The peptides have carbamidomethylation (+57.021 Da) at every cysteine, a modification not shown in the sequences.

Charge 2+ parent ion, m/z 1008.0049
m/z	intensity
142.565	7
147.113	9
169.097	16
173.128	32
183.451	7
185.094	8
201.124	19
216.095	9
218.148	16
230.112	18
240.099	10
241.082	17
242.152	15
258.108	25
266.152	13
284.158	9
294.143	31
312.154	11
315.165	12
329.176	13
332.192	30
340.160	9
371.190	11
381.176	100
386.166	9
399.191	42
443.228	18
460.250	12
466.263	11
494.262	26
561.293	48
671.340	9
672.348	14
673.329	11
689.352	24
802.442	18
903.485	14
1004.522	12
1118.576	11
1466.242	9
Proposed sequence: (pyro)-QTVSLQEQNTTLQTQNAK
P(correct): 99%
Modified residues: cyclisation to pyroglutamate on the N-terminus; Monoisotopic mass: 2013.9967 Da; Error: -0.7 ppm; Share of listed intensity explained: 76%; Cleavages seen: 12 of 17; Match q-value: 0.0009; Order not fixed by the main ion series: Q1-V3, L5-Q8
Peak identities:
147.113: y1 +K
218.148: y2 +A
332.192: y3 +N
460.250: y4 +Q
561.293: y5 +T
689.352: y6 +Q
802.442: y7 +L
903.485: y8 +T
1004.522: y9 +T
1118.576: y10 +N
312.154: b3 +(pyro)-QTV
399.191: b4 +S
201.124: y2-NH3
315.165: y3-NH3
443.228: y4-NH3
671.340: y6-H2O
294.143: b3-H2O
381.176: b4-H2O
494.262: b5-H2O
185.094: a2
284.158: a3
371.190: a4
216.095: int(NT)
230.112: int(QT)
240.099: int(QE-H2O)
258.108: int(QE)
386.166: int(QEQ)

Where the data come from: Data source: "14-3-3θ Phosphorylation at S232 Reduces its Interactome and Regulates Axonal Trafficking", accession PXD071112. Organism of origin: Mus musculus. Conditions of this sample: material: cerebral cortex; genotype: 14-3-3θ S232D knock-in; sex: female; time: 3 months of age; extract: anti-14-3-3θ immunoprecipitation. Proteins were subjected to digestion with trypsin. Note that the data were acquired on LTQ Orbitrap Velos with HCD fragmentation.